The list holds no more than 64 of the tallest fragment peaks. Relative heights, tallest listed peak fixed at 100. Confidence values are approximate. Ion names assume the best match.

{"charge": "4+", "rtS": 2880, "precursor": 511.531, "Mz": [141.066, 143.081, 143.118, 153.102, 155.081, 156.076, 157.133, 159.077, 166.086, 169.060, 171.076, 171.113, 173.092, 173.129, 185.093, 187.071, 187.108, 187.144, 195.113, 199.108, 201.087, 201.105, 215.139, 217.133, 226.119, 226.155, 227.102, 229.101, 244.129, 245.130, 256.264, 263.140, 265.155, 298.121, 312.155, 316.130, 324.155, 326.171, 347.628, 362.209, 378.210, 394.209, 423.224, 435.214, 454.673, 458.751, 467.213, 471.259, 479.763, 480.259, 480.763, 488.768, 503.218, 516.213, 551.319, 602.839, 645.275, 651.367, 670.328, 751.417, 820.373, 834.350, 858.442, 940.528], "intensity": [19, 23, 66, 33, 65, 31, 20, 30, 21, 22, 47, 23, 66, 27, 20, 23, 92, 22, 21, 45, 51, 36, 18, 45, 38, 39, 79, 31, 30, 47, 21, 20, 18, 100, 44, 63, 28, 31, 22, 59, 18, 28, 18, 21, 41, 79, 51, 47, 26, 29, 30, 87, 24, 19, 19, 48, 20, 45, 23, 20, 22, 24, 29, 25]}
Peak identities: 265.155: y2, 362.209: y3, 751.417: y6, 602.839: y10^2+, 651.367: y11^2+, 201.087: b2, 173.092: a2
Proposed peptide: EAIPMSIPPEVKFNKPFV - highly likely, 90%
Elemental formula: C97H151N21O25S; Calculated mass: 2042.0911 Da; Bond coverage: 6 of 17; Species: Homo sapiens; Observed mass: 2042.095 Da; Order taken from the database: E1-A2, I3-I7, P9-K12, F13-K15, F17-V18

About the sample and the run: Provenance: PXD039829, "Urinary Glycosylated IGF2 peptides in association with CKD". Sample organism: Homo sapiens. Take into account that no protease digestion was applied to these peptides.